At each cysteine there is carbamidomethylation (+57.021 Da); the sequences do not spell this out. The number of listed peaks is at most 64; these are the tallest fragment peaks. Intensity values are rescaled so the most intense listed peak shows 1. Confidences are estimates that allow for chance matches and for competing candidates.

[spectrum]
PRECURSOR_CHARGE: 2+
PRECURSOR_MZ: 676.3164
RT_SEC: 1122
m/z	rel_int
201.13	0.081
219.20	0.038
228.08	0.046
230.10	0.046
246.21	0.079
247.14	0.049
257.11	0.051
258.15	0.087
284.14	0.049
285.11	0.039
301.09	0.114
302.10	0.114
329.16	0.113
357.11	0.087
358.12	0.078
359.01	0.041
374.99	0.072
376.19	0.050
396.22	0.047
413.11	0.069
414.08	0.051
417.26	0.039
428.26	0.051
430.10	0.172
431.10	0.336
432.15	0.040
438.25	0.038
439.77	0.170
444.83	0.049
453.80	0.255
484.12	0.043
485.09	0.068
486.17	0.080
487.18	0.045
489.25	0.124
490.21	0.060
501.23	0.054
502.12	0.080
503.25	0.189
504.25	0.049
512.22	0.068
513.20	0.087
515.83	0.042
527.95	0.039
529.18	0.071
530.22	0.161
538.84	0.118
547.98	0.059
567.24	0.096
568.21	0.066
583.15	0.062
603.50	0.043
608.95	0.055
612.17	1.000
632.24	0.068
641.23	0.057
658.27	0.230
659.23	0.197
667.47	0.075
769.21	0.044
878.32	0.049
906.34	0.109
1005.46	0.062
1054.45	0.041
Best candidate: GEATDHGTHVAGTV (confidence 0.98)
Modifications: none; Calculated monoisotopic mass: 1350.6164 Da; Share of listed intensity explained: 29%; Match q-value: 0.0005; Protein: Minor extracellular protease Vpr (vpr, P29141); Taxon: Bacillus subtilis; Termini: one end was not made by the enzyme; Order not fixed by the main ion series: G1-A3, T4-D5, H6-T8, A11-G12, T13-V14
Assignments: y2 219.20, y9^2 439.77, b3 258.15, b8 769.21, b9 906.34, b9^2 453.80, b10 1005.46, b10^2 503.25, b12^2 567.24, y2-H2O 201.13, y4-H2O 329.16, y5-H2O 428.26, y9-H2O^2 431.10, a3 230.10, b11^2 or y11-H2O^2 538.84

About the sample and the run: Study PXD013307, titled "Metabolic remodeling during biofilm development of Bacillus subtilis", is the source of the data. Source organism: Bacillus subtilis subsp. subtilis NCIB 3610 = ATCC 6051 = DSM 10. The sample: strain: NCIB 3610; material: pellicle biofilm cells; time: 32 h. Proteins were subjected to digestion with trypsin. The peptide ions were fragmented by HCD. MS2 resolution: low (0.5 m/z tolerance).